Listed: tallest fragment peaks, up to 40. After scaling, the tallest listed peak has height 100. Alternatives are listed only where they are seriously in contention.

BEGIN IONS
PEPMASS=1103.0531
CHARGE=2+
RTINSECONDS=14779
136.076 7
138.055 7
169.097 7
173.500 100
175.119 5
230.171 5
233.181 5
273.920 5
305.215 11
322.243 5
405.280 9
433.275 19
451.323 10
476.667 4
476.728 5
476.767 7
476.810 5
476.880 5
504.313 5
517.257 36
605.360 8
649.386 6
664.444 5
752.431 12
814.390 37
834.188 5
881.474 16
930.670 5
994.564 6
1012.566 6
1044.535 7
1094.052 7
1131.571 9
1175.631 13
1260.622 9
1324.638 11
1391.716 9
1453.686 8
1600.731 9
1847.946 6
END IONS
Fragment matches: imm(Y) (136.076) | PA internal (169.097) | y1 (175.119) | whole tag (305.215) | a1 (405.280) | b1 (433.275) | b2 (504.313) | y5 (517.257) | b3 (605.360) | b4 (752.431) | y8 (814.390) | b5 (881.474) | b6 (1044.535) | p-H2O++ (1094.052) | b7 (1131.571) | b8-H2O (1260.622) | y12 (1324.638) | b9 (1391.716) | y13 (1453.686)
Best hit: (+304.21)-QATFEYSFIPAEPMGGR
Assignment confidence: almost certain, 99%
Monoisotopic mass: 2204.0897 Da | Precursor error: +0.9 ppm | Backbone bonds with an ion: 10 of 16 | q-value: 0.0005 | Source protein: Translocon-associated protein subunit alpha (Ssr1, Q9CY50) | Protein positions: 151-167 | Stretches of unproven order: F8-I9, P10-E12, P13-G16

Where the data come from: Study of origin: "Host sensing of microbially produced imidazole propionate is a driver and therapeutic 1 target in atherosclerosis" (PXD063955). The sample was prepared from Mus musculus. Proteins were digested with trypsin. Precursors were fragmented using HCD; instrument: Orbitrap Fusion.